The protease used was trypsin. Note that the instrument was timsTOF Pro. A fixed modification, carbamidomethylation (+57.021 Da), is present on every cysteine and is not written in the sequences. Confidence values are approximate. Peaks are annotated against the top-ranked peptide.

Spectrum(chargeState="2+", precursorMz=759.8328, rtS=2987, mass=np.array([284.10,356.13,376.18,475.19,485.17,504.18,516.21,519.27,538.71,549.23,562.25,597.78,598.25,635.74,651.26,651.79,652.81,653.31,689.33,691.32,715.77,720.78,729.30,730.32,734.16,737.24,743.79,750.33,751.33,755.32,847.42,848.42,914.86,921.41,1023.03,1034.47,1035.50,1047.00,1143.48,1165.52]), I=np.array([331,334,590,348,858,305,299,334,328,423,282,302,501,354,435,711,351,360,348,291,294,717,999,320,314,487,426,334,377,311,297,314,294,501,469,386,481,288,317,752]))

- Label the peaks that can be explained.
  376.18 [y3]; 562.25 [y4]; 921.41 [y7]; 1034.47 [y8]; 1165.52 [y9]; 651.79 [y10^2]; 485.17 [b4]; 598.25 [b5]; 729.30 [b6]; 1143.48 [b9]

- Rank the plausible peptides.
  TDHMLMVEWNDK - confident, 99%

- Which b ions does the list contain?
  b4, b5, b6 and b9.